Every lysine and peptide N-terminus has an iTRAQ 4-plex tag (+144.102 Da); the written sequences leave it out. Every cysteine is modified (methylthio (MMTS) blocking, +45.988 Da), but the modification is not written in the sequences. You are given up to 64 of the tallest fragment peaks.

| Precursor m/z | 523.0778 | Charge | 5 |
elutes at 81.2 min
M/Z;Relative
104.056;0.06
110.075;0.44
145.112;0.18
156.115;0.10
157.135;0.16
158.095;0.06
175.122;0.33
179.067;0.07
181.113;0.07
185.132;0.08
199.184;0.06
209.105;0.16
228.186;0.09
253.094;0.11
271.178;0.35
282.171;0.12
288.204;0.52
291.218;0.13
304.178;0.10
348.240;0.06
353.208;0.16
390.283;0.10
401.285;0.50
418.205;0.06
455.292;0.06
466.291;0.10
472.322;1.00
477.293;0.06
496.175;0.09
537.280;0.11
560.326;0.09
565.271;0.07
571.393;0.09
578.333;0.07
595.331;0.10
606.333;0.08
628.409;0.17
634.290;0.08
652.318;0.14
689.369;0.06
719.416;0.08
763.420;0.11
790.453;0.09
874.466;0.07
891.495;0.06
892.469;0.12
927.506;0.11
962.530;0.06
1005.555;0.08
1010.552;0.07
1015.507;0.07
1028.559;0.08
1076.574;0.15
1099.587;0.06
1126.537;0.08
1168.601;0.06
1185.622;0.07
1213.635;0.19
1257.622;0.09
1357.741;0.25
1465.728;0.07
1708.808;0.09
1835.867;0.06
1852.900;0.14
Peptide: HALEGFKTANHDQDMGVAIIR, probability 99%
Formula: C108[13C]6H183N33[15N]2O33S
Calculated mass: 2610.3580 Da
Precursor error: -2.1 ppm
Explained intensity: 53%
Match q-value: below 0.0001
Residues the ladder does not order: G5-N10, H11-D12
Annotated peaks: 158.095 = y1-NH3, 175.122 = y1, 253.094 = internal-HD, 271.178 = y2-NH3, 282.171 = b1, 288.204 = y2, 353.208 = b2, 401.285 = y3, 455.292 = y4-NH3, 466.291 = b3, 472.322 = y4, 477.293 = internal-GFK, 496.175 = internal-HDQD, 537.280 = b12+++, 571.393 = y5, 578.333 = b8-NH3++, 595.331 = b4, 606.333 = internal-EGFK, 628.409 = y6, 874.466 = y8, 1357.741 = b10, 1835.867 = b14-NH3, 1852.900 = b14

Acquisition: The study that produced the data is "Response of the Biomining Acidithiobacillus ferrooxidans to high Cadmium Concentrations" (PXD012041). The biological source of the sample is Acidithiobacillus ferrooxidans ATCC 53993. The sample: strain: ATCC 53993; material: cells; itraq mix: control (114), adapted to 100 mM CdSO4 (115), 60 min shock in 75 mM CdSO4 (116). The proteins underwent trypsin digestion. MS/MS acquired on TripleTOF 5600.